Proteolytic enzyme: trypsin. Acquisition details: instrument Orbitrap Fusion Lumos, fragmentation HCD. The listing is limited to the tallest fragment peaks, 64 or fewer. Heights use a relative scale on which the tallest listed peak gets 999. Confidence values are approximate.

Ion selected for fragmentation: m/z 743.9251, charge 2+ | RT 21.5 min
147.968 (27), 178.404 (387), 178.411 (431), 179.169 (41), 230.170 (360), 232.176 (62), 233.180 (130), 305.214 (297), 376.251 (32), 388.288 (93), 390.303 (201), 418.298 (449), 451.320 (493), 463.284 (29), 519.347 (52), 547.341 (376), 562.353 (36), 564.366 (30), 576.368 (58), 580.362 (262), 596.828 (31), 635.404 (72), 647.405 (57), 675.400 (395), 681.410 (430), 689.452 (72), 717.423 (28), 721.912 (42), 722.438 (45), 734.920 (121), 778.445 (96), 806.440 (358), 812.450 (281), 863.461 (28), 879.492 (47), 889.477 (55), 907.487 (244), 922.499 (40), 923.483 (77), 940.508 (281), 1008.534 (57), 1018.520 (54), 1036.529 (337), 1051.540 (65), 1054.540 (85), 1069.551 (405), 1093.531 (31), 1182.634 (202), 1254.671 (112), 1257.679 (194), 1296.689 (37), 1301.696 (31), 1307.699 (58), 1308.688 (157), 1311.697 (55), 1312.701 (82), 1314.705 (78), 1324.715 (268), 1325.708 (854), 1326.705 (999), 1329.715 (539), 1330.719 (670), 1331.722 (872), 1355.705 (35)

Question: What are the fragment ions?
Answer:
intact tag	305.21
a1	390.30
b1	418.30
y1	451.32
a2	519.35
b2	547.34
y2-H2O	562.35
y2	580.36
a3	647.41
b3	675.40
y3	681.41
p-H2O 2+	734.92
a4	778.45
b4	806.44
y4	812.45
a5	879.49
b5-H2O	889.48
b5	907.49
y5-H2O	922.50
y5-NH3	923.48
y5	940.51
a6	1008.53
b6-H2O	1018.52
b6	1036.53
y6-H2O	1051.54
y6	1069.55

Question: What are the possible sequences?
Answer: (tmtpro)-LEQMTEK(tmtpro) [99%]

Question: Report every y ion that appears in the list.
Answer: y1, y2, y3, y4, y5 and y6.

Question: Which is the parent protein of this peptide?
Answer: RNA polymerase-associated protein RTF1 homolog (RTF1, Q92541), residues 196 to 202.

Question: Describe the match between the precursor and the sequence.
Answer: The computed m/z is 743.9252; the error is therefore -0.1 ppm.